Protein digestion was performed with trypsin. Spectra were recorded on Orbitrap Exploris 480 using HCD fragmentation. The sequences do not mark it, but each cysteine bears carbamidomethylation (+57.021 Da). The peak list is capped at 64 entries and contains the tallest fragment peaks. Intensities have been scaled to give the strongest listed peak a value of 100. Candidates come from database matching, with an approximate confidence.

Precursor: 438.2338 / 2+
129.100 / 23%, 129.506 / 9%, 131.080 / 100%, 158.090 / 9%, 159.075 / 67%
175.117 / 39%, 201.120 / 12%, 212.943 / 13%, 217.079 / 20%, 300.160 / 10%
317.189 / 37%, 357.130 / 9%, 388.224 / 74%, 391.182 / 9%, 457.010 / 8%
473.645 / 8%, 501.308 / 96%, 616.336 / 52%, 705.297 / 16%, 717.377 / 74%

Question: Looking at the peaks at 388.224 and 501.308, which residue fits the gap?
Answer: A difference of 113.084 is observed; it matches leucine or isoleucine (L/I), residue mass 113.084.

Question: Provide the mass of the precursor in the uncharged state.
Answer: Evaluating 2 × (m/z − 1.00728) gives 874.453 Da.

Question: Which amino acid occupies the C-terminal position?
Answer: Residue: arginine (R).

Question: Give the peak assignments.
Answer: {"y1 +R": 175.117, "y3 +AA": 317.189, "y4 +A": 388.224, "y5 +L": 501.308, "y6 +D": 616.336, "y7 +T": 717.377, "b2 +SA": 159.075, "y1-NH3": 158.090, "y6-NH3^2+": 300.160, "a2": 131.080, "internal TD": 217.079}

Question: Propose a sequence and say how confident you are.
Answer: SATDLAAAR
Conf.: high, 99%

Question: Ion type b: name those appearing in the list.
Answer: b2.